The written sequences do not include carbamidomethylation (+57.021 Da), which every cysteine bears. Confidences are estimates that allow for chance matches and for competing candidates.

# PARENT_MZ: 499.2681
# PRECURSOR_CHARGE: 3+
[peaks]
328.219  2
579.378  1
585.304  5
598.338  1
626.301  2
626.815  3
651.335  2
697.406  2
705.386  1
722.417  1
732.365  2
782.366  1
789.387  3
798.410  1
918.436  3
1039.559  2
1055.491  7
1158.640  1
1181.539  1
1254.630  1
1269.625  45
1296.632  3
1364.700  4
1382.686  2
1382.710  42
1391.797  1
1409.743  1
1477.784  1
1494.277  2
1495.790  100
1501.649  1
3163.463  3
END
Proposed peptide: ILK(+86.04)HEGFGAFYK
How sure: 80%
Not ruled out: none of these [20%]
Precursor neutral mass: 1494.782 Da
Fragment matches:
585.304 y5
732.365 y6
789.387 y7
918.436 y8
1055.491 y9
1269.625 y10
1382.710 y11
1039.559 b9
626.301 y10-H2O++
1364.700 y11-H2O
1495.790 parent

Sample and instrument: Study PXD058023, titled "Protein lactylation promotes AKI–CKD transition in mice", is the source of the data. Organism of origin: Mus musculus. The sample: material: kidney. The sample was digested using trypsin. For these measurements the instrument was timsTOF Pro. Note that fragments of known charge are reported as if singly charged.